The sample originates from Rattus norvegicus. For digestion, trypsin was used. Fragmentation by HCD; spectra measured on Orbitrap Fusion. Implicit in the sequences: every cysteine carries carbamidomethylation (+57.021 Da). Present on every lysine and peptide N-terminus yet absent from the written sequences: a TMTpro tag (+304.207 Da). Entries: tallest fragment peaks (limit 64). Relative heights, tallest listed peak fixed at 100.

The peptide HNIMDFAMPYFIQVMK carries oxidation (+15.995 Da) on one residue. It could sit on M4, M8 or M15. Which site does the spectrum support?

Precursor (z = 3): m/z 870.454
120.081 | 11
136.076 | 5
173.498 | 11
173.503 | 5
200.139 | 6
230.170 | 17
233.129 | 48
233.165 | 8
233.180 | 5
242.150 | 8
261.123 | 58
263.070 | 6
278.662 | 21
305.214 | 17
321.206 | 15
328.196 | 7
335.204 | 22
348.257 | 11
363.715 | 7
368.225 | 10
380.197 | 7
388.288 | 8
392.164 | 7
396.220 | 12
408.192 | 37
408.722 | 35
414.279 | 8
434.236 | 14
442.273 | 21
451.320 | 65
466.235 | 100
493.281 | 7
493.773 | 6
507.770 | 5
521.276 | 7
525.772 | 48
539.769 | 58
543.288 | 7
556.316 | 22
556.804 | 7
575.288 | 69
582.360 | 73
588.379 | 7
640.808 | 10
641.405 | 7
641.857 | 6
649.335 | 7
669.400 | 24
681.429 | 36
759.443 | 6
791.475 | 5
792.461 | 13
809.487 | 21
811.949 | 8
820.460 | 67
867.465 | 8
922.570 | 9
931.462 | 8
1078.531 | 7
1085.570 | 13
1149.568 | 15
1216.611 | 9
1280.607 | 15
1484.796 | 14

The site is M4: HNIM[+15.9949]DFAMPYFIQVMK. Placement on M4 fits b5^2+ at 466.235, b6^2+ at 539.769 and b7^2+ at 575.288; placement on M8 does not. Putting the modification on M4 matches b5^2+ at 466.235, b7^2+ at 575.288 and y2 at 582.360; putting it on M15 does not.

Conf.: firm, 99%
Assignments:
m/z 120.08: Imm-F
m/z 136.08: Imm-Y
m/z 233.13: internal PY-CO
m/z 242.15: internal IQ
m/z 261.12: internal PY
m/z 263.07: internal M[+15.9949]D
m/z 278.66: b2^2+
m/z 305.21: tag ion
m/z 335.20: b3^2+
m/z 392.16: internal MPY
m/z 408.19: internal PYF
m/z 408.72: b4^2+
m/z 414.28: a1
m/z 442.27: b1
m/z 451.32: y1
m/z 466.24: b5^2+
m/z 521.28: internal PYFI
m/z 539.77: b6^2+
m/z 556.32: b2
m/z 575.29: b7^2+
m/z 582.36: y2
m/z 640.81: b8^2+
m/z 641.41: a3
m/z 649.34: internal PYFIQ
m/z 669.40: b3
m/z 681.43: y3
m/z 791.48: y4-H2O
m/z 792.46: y4-NH3
m/z 809.49: y4
m/z 867.47: b5-CH4SO
m/z 922.57: y5
m/z 931.46: b5
m/z 1078.53: b6
m/z 1085.57: b7-CH4SO
m/z 1149.57: b7
m/z 1216.61: b8-CH4SO
m/z 1280.61: b8